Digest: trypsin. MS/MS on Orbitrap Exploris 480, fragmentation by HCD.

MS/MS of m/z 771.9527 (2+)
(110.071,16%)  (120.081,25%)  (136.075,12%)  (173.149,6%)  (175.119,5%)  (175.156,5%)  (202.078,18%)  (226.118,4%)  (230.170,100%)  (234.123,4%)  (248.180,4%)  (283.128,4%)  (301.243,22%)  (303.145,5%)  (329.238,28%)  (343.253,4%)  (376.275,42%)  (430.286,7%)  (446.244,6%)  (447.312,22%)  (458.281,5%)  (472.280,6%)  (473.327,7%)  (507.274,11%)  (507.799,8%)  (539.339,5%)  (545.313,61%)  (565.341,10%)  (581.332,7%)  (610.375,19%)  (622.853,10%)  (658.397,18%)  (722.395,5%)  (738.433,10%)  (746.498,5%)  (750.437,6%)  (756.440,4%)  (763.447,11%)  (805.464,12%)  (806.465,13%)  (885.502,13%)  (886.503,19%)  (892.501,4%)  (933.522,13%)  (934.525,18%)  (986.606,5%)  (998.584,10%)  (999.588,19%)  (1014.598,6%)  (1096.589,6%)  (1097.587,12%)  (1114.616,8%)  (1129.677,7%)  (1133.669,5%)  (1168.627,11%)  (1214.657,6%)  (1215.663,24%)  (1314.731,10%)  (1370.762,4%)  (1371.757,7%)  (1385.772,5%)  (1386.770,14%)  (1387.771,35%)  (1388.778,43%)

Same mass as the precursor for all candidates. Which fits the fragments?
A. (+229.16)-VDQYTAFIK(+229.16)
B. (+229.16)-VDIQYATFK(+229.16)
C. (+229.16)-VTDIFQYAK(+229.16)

(C)
Looking at matched b and y ions, we get 3 for A, 3 for B and 14 for C.

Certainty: 0.99
Peak annotations: 230.170 (whole tag), 545.313 (b3), 376.275 (y1), 329.238 (b1), 120.081 (Imm-F), 447.312 (y2), 301.243 (a1), 610.375 (y3), 658.397 (b4), 933.522 (b6), 885.502 (y5), 136.075 (Imm-Y), 805.464 (b5), 738.433 (y4), 998.584 (y6), 430.286 (b2), 1214.657 (y8), 1096.589 (b7)